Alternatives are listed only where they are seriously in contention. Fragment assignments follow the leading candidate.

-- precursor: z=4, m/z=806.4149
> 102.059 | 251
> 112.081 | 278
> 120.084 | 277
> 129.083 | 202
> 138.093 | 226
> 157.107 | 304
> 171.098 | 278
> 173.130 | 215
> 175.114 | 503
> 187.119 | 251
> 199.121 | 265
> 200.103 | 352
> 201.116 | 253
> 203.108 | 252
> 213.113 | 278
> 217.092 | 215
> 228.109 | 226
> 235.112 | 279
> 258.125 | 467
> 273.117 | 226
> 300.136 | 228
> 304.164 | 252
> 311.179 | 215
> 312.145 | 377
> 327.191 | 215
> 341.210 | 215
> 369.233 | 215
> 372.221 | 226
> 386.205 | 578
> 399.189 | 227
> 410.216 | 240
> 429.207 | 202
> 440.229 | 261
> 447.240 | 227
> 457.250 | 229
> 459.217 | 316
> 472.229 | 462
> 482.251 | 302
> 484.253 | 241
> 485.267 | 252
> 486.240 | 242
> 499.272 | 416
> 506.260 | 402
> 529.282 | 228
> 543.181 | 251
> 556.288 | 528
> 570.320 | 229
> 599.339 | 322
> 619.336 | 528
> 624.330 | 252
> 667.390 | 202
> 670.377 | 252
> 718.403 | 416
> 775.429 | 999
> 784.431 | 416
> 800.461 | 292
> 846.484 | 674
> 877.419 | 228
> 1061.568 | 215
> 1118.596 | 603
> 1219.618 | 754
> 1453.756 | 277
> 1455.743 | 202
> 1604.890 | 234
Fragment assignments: y2 +ER at 304.164; y3 2+ +T at 203.108; y4 +T at 506.260; y5 +L at 619.336; y6 +V at 718.403; y7 +G at 775.429; y8 +A at 846.484; y10 +SQ at 1061.568; y11 +G at 1118.596; y12 +T at 1219.618; y14 +SF at 1453.756; b4 at 386.205; a2 at 173.130; F immonium at 120.084
Top candidate: ISNALVAMAIESLGAEAQSFTGSQAGVLTTER
Match confidence: highly likely
Alternatives: -
Modifications: none | Mass error: +2.1 ppm | Bond coverage: 12 of 31 | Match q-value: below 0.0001 | From protein: Aspartokinase (lysC, P26512) | Residues: 76-107 | Order taken from the database: I1-A4, L5-Q18, S19-F20, S23-Q24, E31-R32

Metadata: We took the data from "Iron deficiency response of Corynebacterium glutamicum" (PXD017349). Organism: Corynebacterium glutamicum ATCC 13032. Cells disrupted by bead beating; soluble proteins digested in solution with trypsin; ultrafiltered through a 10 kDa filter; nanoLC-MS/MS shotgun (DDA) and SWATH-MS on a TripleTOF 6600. The sample: strain: ATCC 13032; genotype: wild type; material: cells; medium: glucose minimal medium; time: late exponential phase; treatment: regular iron; dose: 36 µM iron. The digest was prepared with trypsin. Instrument for these spectra: TripleTOF 6600.